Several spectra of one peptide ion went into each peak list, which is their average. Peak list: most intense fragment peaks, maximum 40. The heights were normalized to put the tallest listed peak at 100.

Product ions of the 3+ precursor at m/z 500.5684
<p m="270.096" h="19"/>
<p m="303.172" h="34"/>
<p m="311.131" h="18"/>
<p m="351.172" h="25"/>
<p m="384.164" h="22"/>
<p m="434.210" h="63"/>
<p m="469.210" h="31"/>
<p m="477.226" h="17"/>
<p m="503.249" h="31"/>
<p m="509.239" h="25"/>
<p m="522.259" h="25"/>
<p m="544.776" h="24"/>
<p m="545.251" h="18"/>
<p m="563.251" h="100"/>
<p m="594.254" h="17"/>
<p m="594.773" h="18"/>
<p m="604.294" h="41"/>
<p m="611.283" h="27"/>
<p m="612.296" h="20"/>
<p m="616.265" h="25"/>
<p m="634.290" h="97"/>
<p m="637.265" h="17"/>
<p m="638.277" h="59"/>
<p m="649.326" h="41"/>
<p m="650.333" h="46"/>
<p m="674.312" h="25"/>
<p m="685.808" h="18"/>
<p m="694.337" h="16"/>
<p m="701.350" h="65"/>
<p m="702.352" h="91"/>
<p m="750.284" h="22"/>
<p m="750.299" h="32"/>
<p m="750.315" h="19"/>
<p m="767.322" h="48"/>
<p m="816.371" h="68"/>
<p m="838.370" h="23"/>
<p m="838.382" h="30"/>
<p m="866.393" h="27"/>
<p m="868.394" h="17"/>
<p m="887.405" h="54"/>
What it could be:
* DKHQEEVAEMAGR, 99%
Intensity explained: 44%
Peak labels:
303.172,y3
311.131,b5-NH3(2+)
384.164,b6(2+)
434.210,y4
469.210,b8(2+)
509.239,b4
545.251,y5-H2O
563.251,y5
616.265,y6-H2O
634.290,y6
638.277,b5
750.299,b6-NH3
767.322,b6
838.382,a7
866.393,b7

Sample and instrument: The sample analysed here came from Zea mays. Peptide fragmentation: CID.